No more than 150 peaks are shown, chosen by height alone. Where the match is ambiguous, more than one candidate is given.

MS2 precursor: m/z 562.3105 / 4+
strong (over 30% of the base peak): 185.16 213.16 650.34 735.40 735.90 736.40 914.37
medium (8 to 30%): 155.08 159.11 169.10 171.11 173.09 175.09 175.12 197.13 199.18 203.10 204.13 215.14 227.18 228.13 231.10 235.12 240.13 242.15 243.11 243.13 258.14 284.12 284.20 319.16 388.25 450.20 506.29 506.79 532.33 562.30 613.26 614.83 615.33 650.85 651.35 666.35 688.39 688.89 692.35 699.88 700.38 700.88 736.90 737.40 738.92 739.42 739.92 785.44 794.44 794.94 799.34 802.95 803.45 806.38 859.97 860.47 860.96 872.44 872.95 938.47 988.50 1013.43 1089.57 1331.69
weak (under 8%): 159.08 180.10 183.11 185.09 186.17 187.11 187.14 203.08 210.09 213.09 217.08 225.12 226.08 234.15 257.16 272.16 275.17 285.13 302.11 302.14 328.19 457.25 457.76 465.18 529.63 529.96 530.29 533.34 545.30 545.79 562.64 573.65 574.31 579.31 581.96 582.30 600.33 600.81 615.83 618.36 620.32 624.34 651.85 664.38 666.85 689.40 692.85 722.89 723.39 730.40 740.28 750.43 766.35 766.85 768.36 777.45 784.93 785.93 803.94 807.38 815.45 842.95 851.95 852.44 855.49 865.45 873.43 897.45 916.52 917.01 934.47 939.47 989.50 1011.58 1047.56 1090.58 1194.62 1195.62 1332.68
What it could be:
1. ATELLNQTGGHLRPALADLQK (prob. 99%)
Mods: none | Molecular formula: C97H164N30O31 | Theoretical neutral mass: 2245.2179 Da | Mass error: -2.2 ppm | Backbone bonds with an ion: 10 of 20 | Protein match: Glucokinase regulator-related protein (SPO1840, Q5LSC8) | Position in protein: 273-293 | Species: Ruegeria pomeroyi | Observed mass: 2245.213 Da
Peaks accounted for: 155.08 b2-H2O; 173.09 b2; 257.16 y2-H2O; 258.14 y2-NH3; 275.17 y2; 284.12 b3-H2O; 285.13 b3-H2O iso1; 302.14 b3; 388.25 y3; 573.65 y16(3+); 574.31 y5; 624.34 b6-H2O; 688.39 y13(2+); 688.89 y13(2+) iso1; 689.40 y13(2+) iso2; 730.40 y14-NH3(2+); 738.92 y14(2+); 739.42 y14(2+) iso1; 739.92 y14(2+) iso2; 794.44 y15-NH3(2+); 794.94 y15-NH3(2+) iso1; 802.95 y15(2+); 803.45 y15(2+) iso1; 803.94 y15(2+) iso2; 855.49 y8; 859.97 y16(2+); 860.47 y16(2+) iso1; 860.96 y16(2+) iso2
Another precursor seems to contribute: MASVNPSDLHFIKGEYGQPR, 4+, precursor 562.28. Ions: 175.12 y1; 203.08 b2; 457.25 y4; 620.32 y5; 806.38 y7; 934.47 y8; 1047.56 y9; 1194.62 y10; 1331.69 y11

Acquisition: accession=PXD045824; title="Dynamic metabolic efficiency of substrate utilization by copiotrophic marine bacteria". Species listed for the study: Alteromonas macleodii and Ruegeria pomeroyi DSS-3. enzyme=trypsin. Measurements were performed with Orbitrap Fusion as the instrument.